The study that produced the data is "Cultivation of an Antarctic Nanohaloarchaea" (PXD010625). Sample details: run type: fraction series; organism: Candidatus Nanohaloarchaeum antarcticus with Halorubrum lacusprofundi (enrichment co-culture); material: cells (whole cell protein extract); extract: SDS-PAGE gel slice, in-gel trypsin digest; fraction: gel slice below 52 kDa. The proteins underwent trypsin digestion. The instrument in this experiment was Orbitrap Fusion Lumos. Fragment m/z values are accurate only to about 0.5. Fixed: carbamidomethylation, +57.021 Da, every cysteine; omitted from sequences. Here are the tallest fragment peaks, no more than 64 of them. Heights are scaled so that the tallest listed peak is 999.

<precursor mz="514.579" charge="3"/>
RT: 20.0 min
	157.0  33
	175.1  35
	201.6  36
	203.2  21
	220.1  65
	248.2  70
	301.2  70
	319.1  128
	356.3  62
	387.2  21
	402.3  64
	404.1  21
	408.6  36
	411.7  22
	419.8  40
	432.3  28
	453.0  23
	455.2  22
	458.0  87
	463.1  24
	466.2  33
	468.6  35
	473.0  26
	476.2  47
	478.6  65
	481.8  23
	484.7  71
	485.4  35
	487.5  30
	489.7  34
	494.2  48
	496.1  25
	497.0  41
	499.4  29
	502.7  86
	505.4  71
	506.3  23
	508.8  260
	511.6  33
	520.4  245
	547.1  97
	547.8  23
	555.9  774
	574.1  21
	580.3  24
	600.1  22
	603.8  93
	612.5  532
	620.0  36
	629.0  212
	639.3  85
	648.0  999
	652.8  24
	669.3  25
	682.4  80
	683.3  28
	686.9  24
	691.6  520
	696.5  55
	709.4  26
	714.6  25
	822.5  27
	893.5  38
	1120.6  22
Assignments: y1 +R (175.1), y3 +AR (402.3), y9++ (520.4), y10++ +A (555.9), y11++ +L (612.5), y12++ +A (648.0), y13++ +S (691.6), b2 +CS (248.2), b3 +A (319.1), y10-H2O++ (547.1), b3-H2O (301.2), a2 (220.1), y11-NH3++ or y11-H2O++ (603.8), y12-H2O++ or y12-NH3++ (639.3), parent-H2O+++ (508.8)
Peptide: CSALAAQEHGDARR
Conf.: 0.99
Monoisotopic mass: 1540.7165 Da; Share of listed intensity explained: 68%; Cleavages seen: 7 of 13; Neutral mass: 1540.715 Da; Order not shown by the fragments: A6-D11, A12-R13